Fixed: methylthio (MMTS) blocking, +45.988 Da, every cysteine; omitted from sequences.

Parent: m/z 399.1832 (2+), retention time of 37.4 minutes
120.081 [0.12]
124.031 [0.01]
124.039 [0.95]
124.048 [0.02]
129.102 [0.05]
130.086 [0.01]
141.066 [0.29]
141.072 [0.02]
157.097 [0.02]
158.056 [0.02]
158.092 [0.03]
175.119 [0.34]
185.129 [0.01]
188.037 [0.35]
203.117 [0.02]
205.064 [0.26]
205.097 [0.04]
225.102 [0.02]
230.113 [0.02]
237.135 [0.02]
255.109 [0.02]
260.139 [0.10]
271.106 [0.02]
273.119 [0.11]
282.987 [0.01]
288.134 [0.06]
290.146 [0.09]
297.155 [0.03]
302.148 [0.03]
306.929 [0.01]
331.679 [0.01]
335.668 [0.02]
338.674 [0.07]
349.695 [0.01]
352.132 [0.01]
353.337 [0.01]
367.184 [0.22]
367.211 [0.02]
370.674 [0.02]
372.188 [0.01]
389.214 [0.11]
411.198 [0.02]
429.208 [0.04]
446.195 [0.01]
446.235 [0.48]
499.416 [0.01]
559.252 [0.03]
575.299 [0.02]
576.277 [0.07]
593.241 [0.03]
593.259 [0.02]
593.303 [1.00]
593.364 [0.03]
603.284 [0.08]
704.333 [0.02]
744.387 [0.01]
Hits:
1. GM[+15.9949]FGVDR (secure, 99%)
Modified residues: oxidation on M2
Formula: C33H52N10O11S
Precursor mass error: -2.4 ppm
Matched intensity: 64%
Backbone bonds with an ion: 6 of 6
Neutral mass: 796.352 Da
Termini: one end was not made by the enzyme
Peak annotations:
| m/z | ion |
|---|---|
| 120.08 | imm(F) |
| 129.10 | int. GV-CO |
| 141.07 | b2-CH4SO |
| 157.10 | int. GV |
| 158.09 | y1-NH3 |
| 175.12 | y1 |
| 205.06 | b2 |
| 205.10 | int. FG |
| 273.12 | y2-NH3 |
| 288.13 | b3-CH4SO |
| 290.15 | y2 |
| 297.16 | y5 2+ |
| 338.67 | y6-CH4SO 2+ |
| 352.13 | b3 |
| 367.18 | p-CH4SO 2+ |
| 370.67 | y6 2+ |
| 372.19 | y3-NH3 |
| 389.21 | y3 |
| 429.21 | y4-NH3 |
| 446.24 | y4 |
| 559.25 | b6-CH4SO |
| 575.30 | y5-H2O |
| 576.28 | y5-NH3 |
| 593.30 | y5 |

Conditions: The sample was prepared from Marchantia polymorpha. The digestion used trypsin. The instrument was Orbitrap Exploris 480, and the fragmentation method was HCD.